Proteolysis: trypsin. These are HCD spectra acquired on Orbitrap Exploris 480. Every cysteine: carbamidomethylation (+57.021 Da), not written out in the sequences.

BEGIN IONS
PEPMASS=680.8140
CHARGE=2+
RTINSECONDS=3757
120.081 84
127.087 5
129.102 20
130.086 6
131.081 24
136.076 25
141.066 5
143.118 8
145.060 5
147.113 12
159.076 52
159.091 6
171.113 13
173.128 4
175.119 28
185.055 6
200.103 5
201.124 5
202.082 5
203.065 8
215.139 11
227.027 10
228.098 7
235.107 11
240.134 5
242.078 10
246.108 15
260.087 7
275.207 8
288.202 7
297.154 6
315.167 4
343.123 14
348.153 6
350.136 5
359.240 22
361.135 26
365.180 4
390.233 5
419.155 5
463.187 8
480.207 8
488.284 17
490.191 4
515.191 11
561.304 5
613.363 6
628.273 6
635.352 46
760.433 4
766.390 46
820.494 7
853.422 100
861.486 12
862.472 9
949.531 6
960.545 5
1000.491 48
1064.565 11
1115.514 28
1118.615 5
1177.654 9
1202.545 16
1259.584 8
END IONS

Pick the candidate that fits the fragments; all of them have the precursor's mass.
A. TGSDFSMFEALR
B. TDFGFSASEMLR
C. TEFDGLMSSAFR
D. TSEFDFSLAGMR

Best fit: A

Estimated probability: 99%
Fragment matches: 175.12 = y1 | 288.20 = y2 | 359.24 = y3 | 488.28 = y4 | 635.35 = y5 | 766.39 = y6 | 853.42 = y7 | 1000.49 = y8 | 1115.51 = y9 | 1202.55 = y10 | 1259.58 = y11 | 159.08 = b2 | 246.11 = b3 | 361.14 = b4 | 141.07 = b2-H2O | 228.10 = b3-H2O | 343.12 = b4-H2O | 490.19 = b5-H2O | 131.08 = a2 | 145.06 = GS internal | 185.06 = SD-H2O internal | 203.07 = SD internal | 235.11 = FS internal | 242.08 = GSD-H2O internal | 260.09 = GSD internal | 348.15 = FEA internal | 350.14 = SDF internal | 120.08 = imm F